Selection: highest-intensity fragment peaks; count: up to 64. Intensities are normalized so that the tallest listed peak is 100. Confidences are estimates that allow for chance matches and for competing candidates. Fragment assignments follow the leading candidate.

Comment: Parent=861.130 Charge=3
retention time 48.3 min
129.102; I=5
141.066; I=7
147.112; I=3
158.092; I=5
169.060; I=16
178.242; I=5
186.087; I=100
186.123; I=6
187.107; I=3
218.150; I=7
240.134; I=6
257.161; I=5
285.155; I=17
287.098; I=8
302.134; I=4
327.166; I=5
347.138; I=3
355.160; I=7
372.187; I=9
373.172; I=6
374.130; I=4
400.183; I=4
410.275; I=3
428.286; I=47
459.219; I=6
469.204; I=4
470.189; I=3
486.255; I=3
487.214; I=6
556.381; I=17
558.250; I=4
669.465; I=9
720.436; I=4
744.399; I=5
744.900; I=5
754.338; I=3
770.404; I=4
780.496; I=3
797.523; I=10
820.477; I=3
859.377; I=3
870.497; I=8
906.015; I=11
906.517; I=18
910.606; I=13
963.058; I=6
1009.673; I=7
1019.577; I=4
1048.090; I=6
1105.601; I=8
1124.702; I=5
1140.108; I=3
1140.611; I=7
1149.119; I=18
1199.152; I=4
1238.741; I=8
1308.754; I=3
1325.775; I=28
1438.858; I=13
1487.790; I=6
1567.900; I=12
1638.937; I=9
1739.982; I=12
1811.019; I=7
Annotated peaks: 129.102 y1-H2O; 147.112 y1; 158.092 a2; 169.060 b2-NH3; 186.087 b2; 187.107 int. VS; 218.150 y2; 257.161 a3; 285.155 b3; 287.098 int. N(+0.98)GN; 302.134 int. VSN(+0.98); 355.160 b4-NH3; 372.187 b4; 373.172 int. ATAE; 374.130 int. SN(+0.98)GN; 400.183 int. N(+0.98)GNI; 410.275 y4-H2O; 428.286 y4; 459.219 a5; 469.204 b5-H2O; 470.189 b5-NH3; 487.214 b5; 556.381 y5; 669.465 y6; 754.338 b8-NH3; 780.496 y7-NH3; 797.523 y7; 870.497 y16++; 906.015 y17++; 906.517 y17++ iso1; 910.606 y8; 1009.673 y9; 1019.577 y19++; 1048.090 y20++; 1105.601 y21++; 1124.702 y10; 1140.108 y22-H2O++; 1140.611 y22-NH3++; 1149.119 y22++; 1238.741 y11; 1308.754 y12-NH3; 1325.775 y12; 1438.858 y13; 1567.900 y14; 1638.937 y15; 1739.982 y16; 1811.019 y17
Proposed peptide: ANVSN(+0.98)GNIATAEISNDVLQLKPLAK, 0.98
Chemical formula: C111H189N31O39 | Monoisotopic mass: 2580.3759 Da | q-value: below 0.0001 | Measured neutral mass: 2580.368 Da | Stretches of unproven order: A1-N2, N7-I8, P22-L23

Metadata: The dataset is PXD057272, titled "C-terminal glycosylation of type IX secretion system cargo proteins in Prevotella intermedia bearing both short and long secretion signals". Species sampled: Prevotella intermedia ATCC 25611 = DSM 20706. Sample conditions: strain: ATCC 25611; medium: brain-heart infusion and tryptic soy broth with hemin, vitamin K and cysteine; time: 24 h growth. Digestion: trypsin. Instrument used: Orbitrap Fusion Lumos. Fragmentation used: HCD.